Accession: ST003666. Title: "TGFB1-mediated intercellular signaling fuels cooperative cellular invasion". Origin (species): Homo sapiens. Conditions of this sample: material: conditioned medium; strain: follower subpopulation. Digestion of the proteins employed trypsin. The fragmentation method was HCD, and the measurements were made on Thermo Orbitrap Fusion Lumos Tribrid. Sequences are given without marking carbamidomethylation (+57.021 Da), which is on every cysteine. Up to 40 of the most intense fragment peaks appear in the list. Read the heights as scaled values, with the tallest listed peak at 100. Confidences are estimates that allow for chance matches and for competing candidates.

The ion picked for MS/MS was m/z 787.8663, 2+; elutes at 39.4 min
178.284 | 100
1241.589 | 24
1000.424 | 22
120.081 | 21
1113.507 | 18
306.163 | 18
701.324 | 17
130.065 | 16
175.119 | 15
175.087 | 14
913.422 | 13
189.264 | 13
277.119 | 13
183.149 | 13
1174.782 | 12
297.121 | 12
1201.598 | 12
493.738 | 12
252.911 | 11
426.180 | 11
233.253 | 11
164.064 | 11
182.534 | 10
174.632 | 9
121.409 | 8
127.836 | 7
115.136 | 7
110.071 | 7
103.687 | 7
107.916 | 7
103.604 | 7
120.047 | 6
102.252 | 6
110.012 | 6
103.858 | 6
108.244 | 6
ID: FWGALSPDEYYAR (confidence 0.99)
Molecular formula: C75H99N17O21
Monoisotopic mass: 1573.7201 Da
Mass error: -1.3 ppm
Bond coverage: 6 of 12
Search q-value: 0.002
Source protein: Multifunctional procollagen lysine hydroxylase and glycosyltransferase LH3 (PLOD3, O60568)
Protein positions: 428-440
Taxon: Homo sapiens
Observed mass: 1573.718 Da
Stretches of unproven order: F1-W2, G3-A4, P7-D8, E9-A12
Peak assignments: 175.119 = y1, 701.324 = y5, 913.422 = y7, 1000.424 = y8, 1113.507 = y9, 1241.589 = y11, 306.163 = a2, 120.081 = imm. F